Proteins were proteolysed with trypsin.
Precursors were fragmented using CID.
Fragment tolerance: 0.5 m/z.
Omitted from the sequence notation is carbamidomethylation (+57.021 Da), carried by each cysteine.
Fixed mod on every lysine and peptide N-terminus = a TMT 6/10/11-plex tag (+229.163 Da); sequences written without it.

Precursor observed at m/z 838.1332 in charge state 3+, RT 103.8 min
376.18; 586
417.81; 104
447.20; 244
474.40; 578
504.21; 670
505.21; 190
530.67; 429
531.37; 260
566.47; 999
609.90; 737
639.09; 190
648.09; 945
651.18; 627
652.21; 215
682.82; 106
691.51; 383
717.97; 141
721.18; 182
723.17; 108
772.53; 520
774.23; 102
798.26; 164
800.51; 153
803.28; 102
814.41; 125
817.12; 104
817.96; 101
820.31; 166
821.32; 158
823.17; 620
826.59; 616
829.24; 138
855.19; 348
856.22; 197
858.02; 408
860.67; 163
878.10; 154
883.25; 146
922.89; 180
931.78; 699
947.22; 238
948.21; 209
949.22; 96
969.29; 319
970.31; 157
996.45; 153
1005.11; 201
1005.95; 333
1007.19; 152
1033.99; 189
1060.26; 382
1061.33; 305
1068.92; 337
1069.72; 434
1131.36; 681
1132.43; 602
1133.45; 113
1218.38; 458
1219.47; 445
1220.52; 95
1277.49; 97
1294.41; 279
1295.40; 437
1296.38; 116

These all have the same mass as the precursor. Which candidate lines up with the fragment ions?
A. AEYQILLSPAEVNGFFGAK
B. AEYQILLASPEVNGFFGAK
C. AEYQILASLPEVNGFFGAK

B.

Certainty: confident, 99%
Labelled peaks: y1 376.18; y2 447.20; y3 504.21; y3 13C 505.21; b9++ 609.90; y10++ 648.09; y4 651.18; y4 13C 652.21; y11++ 691.51; b4 721.18; b11++ 723.17; b12++ 772.53; y5 798.26; b5-NH3 817.12; b13-H2O++ 820.31; b13++ 829.24; y6 855.19; y6 13C 856.22; b14++ 858.02; b15++ 931.78; b6 947.22; y7 969.29; y7 13C 970.31; b16++ 1005.11; b7 1060.26; b7 13C 1061.33; b18++ 1068.92; b8 1131.36; b8 13C 1132.43; b9 1218.38; b9 13C 1219.47; y10 1294.41